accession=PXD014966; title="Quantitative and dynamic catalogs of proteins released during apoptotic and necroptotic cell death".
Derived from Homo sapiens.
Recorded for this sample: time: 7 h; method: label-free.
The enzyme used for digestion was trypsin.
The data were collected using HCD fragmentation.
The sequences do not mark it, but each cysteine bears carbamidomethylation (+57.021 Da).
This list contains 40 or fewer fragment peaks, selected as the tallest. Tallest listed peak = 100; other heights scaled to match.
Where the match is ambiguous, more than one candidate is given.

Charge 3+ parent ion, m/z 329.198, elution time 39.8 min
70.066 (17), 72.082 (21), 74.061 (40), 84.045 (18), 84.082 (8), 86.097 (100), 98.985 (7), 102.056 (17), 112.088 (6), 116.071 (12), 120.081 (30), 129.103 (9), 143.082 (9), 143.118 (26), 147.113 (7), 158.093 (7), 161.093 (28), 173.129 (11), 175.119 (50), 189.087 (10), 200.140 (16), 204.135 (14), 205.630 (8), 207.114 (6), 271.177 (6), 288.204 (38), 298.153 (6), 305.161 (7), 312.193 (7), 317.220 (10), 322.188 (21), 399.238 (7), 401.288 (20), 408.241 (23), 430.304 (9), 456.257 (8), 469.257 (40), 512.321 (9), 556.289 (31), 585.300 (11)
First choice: GLREEIIR [35%]; else GLREEILR [35%]; else ERAVELLR [30%]
Precursor neutral mass: 984.572 Da
Fragment ions under the best match:
175.119	y1
288.204	y2
401.288	y3
408.241	y6++
456.257	b4
585.300	b5
158.093	y1-NH3
271.177	y2-NH3
512.321	y4-H2O
399.238	y6-H2O++
143.118	a2
84.045	imm. E-H2O
86.097	imm. L/I
102.056	imm. E
112.088	imm. R-NH3